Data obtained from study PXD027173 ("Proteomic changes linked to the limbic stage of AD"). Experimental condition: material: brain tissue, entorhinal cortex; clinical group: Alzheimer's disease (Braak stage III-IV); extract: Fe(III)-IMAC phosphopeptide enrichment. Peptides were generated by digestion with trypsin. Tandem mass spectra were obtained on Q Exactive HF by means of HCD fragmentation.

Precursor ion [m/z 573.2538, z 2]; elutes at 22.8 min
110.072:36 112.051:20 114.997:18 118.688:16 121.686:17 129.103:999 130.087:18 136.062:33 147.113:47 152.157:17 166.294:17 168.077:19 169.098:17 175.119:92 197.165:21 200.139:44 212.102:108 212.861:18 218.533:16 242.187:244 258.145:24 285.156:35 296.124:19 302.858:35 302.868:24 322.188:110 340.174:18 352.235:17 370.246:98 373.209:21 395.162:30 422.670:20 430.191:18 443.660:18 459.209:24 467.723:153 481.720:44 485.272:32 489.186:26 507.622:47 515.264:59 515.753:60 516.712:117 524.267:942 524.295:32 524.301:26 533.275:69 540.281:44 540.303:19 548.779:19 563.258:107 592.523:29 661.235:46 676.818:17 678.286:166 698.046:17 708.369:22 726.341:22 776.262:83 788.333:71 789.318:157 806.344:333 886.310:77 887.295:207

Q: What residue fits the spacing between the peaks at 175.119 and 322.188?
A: The difference is 147.069, which corresponds to phenylalanine (F), residue mass 147.068.

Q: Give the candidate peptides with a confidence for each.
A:
#1 LKQDGDS[Phospho]FR 99%

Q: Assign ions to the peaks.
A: y1+ 175.119; y2+ 322.188; y3+ 489.186; y5+ 661.235; y6+ 776.262; y8++ 516.712; b2+ 242.187; b3+ 370.246; b4+ 485.272; y5-H3PO4+ 563.258; y6-H3PO4+ 678.286; y7-H3PO4+ 806.344; y7-H2O+ 886.310; y7-NH3+ 887.295; y7-H2O++ 443.660; y8-H3PO4++ 467.723; b3-H2O+ 352.235; b7-H3PO4+ 726.341; precursor-H3PO4++ 524.267

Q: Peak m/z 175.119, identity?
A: Assignment for m/z 175.119: y1+, i.e. the last residue (R), charge 1+.

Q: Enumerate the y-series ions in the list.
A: y1, y2, y3, y5, y6 and y8.